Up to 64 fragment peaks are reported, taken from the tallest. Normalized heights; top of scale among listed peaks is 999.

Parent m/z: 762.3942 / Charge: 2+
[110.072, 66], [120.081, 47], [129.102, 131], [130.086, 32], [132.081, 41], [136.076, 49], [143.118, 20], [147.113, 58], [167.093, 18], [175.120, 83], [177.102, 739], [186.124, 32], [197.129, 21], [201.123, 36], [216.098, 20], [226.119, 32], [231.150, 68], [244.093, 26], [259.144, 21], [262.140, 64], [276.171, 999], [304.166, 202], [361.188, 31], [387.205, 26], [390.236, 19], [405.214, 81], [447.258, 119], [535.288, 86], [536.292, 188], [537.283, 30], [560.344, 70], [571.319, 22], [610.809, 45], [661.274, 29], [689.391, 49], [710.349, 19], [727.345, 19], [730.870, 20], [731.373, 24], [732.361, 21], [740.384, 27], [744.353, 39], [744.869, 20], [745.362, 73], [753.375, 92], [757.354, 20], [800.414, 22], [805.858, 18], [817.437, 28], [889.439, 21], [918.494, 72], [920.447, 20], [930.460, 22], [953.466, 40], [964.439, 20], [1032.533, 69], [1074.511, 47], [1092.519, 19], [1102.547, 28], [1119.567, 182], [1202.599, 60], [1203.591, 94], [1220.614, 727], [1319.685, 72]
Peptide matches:
* (+57.02)-FVTSNTQELGKDK	leaning
Neutral mass: 1522.774 Da
Peak labels: 120.08 imm(F), 129.10 y1-H2O, 130.09 y1-NH3, 147.11 y1, 177.10 a1, 186.12 GK internal, 201.12 VT internal, 216.10 NT internal, 262.14 y2, 276.17 a2, 304.17 b2, 387.21 b3-H2O, 390.24 y3, 405.21 b3, 447.26 y4, 560.34 y5, 610.81 y11 2+, 689.39 y6, 753.38 prec-H2O 2+, 800.41 y7-NH3, 817.44 y7, 918.49 y8, 964.44 b8, 1032.53 y9, 1102.55 y10-NH3, 1119.57 y10, 1202.60 y11-H2O, 1203.59 y11-NH3, 1220.61 y11, 1319.69 y12

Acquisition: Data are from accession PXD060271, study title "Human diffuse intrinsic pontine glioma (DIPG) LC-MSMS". Sample organism: Homo sapiens. Sample details: material: cells; extract: anti-Flag immunoprecipitation. Enzyme used for proteolysis: trypsin. Which instrument and fragmentation? Q Exactive HF and HCD.